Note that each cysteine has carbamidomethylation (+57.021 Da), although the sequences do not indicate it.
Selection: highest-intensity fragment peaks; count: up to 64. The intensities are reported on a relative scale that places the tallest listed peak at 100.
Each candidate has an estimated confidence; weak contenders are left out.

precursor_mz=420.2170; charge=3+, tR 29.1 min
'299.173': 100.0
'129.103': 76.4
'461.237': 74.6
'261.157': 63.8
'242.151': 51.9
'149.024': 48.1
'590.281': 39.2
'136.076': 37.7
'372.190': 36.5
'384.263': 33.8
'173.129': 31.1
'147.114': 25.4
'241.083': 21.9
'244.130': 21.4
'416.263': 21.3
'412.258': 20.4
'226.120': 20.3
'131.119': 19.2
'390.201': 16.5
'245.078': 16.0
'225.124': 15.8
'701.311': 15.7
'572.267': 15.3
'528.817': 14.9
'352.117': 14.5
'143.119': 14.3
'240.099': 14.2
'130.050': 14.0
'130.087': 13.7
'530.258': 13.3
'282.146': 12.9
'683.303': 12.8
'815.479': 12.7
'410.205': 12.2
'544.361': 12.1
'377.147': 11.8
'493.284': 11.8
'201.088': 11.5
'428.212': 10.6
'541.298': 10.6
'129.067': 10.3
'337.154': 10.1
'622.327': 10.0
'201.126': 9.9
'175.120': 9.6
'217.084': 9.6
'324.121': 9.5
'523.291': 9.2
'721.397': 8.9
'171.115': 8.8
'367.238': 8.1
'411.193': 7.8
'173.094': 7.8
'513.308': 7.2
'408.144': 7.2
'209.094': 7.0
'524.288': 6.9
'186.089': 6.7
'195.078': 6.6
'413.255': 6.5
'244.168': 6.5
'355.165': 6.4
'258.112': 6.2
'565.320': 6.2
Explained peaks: 129.10 y1-H2O | 130.09 y1-NH3 | 143.12 int. GL-CO | 147.11 y1 | 171.12 int. GL | 173.09 int. EA-CO | 186.09 int. QG | 201.09 int. EA | 225.12 b2-NH3 | 240.10 int. EQ-H2O | 242.15 b2 | 244.13 y2-NH3 | 258.11 int. EQ | 261.16 y2 | 282.15 b3-NH3 | 299.17 b3 | 372.19 y3-H2O | 384.26 a4 | 390.20 y3 | 412.26 b4 | 461.24 y4 | 513.31 a5 | 523.29 b5-H2O | 541.30 b5 | 572.27 y5-H2O | 590.28 y5 | 701.31 y6-NH3
Putative peptide: LQGLEQEAENK
Confidence: near certain, 99%
Next best: -
Mods: none | Chemical formula: C52H87N15O21 | Error: +7.2 ppm | Organism: Homo sapiens

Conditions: Material from Homo sapiens was analysed. Enzymatic digestion was performed using trypsin. Fragmentation | HCD.